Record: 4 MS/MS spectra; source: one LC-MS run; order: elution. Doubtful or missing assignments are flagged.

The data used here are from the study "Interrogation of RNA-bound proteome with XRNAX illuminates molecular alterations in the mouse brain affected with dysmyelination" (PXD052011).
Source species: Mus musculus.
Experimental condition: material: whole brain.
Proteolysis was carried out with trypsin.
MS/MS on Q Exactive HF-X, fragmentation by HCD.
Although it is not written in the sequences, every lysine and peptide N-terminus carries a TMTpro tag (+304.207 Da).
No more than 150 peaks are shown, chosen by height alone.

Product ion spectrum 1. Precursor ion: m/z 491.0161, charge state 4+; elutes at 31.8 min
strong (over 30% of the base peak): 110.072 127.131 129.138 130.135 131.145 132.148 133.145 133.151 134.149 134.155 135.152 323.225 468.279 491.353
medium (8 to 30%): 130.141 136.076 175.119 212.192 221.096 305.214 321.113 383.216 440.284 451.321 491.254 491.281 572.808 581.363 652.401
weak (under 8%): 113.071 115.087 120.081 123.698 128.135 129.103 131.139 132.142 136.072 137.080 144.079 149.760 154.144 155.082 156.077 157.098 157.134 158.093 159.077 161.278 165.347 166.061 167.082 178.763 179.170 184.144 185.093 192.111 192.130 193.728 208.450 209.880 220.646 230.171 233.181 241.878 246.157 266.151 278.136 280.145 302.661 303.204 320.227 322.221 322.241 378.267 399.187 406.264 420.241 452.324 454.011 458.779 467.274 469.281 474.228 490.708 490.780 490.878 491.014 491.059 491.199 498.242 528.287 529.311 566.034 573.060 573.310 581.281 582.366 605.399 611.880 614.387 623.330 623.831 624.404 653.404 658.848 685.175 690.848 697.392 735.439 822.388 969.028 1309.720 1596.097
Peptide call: no confident match

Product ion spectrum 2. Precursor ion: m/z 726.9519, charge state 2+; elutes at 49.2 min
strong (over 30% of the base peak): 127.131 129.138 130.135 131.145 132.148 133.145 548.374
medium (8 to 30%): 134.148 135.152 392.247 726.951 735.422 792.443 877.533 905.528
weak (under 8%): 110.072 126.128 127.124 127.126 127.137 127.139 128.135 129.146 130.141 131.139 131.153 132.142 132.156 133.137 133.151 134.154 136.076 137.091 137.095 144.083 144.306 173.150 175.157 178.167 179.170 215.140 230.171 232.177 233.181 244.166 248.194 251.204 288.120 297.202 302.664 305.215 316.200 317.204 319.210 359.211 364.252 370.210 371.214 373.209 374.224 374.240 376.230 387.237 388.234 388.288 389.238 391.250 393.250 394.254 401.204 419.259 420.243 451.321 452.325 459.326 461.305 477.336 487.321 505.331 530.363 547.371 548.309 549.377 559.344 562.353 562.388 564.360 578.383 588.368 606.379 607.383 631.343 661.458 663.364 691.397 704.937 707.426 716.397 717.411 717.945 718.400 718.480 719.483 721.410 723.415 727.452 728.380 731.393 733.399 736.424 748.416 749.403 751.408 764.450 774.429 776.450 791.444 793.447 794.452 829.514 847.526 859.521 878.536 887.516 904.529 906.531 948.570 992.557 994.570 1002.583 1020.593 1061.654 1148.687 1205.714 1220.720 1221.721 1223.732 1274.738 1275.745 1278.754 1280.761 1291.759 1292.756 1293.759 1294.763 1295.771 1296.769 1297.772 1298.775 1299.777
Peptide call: SLALDTPK
How sure: 40%
Peaks accounted for:
129.14 reporter ion
127.13 reporter ion
131.15 reporter ion
132.15 reporter ion
548.37 y2
133.15 reporter ion
130.14 reporter ion
726.95 parent^2+
905.53 b6
392.25 b1
877.53 y5
134.15 reporter ion
135.15 reporter ion
305.22 intact tag
505.33 b2
451.32 y1
948.57 y6
128.14 reporter ion
133.15 reporter ion
130.14 reporter ion
727.45 parent^2+ isotope
549.38 y2 isotope
134.15 reporter ion
477.34 a2
132.14 reporter ion
906.53 b6 isotope
364.25 a1
1061.65 y7
131.14 reporter ion
487.32 b2-H2O
717.95 parent-H2O^2+
887.52 b6-H2O
878.54 y5 isotope
859.52 y5-H2O
530.36 y2-H2O
127.14 reporter ion
129.15 reporter ion
393.25 b1 isotope
401.20 ALDT internal
127.12 reporter ion
127.13 reporter ion
1002.58 b7
126.13 reporter ion
133.14 reporter ion
764.45 y4
452.33 y1 isotope
127.14 reporter ion

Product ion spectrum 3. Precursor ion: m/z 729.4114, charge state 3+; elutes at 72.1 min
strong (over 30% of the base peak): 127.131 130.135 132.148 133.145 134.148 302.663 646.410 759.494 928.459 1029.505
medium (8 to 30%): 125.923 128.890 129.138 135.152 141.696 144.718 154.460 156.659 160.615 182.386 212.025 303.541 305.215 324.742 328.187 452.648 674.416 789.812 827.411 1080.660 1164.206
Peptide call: IVEIVDAITTTAQSHQR
How sure: 90%
Modified residues: only the fixed ones
Peaks accounted for:
646.41 b3
132.15 reporter ion
759.49 b4
133.15 reporter ion
134.15 reporter ion
1029.51 y9
127.13 reporter ion
928.46 y8
130.14 reporter ion
129.14 reporter ion
135.15 reporter ion
827.41 y7
305.22 intact tag
328.19 IVD internal

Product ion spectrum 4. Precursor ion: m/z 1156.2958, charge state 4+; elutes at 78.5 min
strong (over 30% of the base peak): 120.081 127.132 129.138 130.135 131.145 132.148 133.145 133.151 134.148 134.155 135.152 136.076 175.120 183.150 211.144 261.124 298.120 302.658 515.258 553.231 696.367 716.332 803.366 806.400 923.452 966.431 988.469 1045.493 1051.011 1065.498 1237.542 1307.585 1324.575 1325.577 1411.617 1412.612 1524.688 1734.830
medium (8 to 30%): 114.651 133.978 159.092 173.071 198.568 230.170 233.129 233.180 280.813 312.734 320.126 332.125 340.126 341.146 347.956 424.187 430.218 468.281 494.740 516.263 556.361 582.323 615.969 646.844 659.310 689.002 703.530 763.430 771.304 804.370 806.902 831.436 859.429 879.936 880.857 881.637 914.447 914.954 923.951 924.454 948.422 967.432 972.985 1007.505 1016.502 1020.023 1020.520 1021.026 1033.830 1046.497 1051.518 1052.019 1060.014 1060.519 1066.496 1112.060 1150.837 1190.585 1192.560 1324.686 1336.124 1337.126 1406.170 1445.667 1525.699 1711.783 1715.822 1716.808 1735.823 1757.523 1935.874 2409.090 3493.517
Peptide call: no confident match